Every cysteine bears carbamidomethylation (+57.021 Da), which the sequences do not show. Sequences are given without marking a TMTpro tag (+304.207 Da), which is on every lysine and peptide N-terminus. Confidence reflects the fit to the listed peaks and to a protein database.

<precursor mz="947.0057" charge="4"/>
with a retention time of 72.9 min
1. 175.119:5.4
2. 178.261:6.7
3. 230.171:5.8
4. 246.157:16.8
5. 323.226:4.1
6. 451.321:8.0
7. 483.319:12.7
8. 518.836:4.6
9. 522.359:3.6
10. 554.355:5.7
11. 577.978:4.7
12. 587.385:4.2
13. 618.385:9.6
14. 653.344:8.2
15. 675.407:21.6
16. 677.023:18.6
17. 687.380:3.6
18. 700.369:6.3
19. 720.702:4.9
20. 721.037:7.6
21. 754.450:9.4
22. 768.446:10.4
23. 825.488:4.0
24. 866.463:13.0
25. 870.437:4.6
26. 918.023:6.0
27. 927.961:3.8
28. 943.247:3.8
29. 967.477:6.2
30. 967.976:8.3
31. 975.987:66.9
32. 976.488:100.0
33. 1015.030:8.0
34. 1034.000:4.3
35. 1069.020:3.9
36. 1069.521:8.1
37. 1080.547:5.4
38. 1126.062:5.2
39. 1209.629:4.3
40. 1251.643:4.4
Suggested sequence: KIDAAQNWLADPNGGPEGEEQIRGALAEAR - highly likely
Calculated mass: 3783.9789 Da | Precursor mass error: +3.9 ppm | Source protein: Vinculin (Vcl, Q64727) | Position in protein: 387-416 | Observed mass: 3783.994 Da | Residues whose order the peaks leave open: K1-D3, A10-D11, P12-N13, G14-E17, G18-R23, G24-E28
Explained peaks:
y1 175.119
y2 246.157
b3++ 483.319
b4++ 518.836
b5++ 554.355
b6++ 618.385
b7++ 675.407
y7 687.380
y13++ 700.369
b8++ 768.446
y17++ 870.437
b11++ 918.023
y19-NH3++ 967.477
y19-NH3++ isotope 967.976
y19++ 975.987
y19++ isotope 976.488
y21++ 1069.020
y21++ isotope 1069.521

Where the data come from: The sample was sourced from Mus musculus. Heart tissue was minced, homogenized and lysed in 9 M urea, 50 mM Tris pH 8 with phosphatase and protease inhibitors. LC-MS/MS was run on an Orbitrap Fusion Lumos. Conditions of this sample: material: heart. Digestion: trypsin. Data were collected with HCD fragmentation on Orbitrap Fusion Lumos.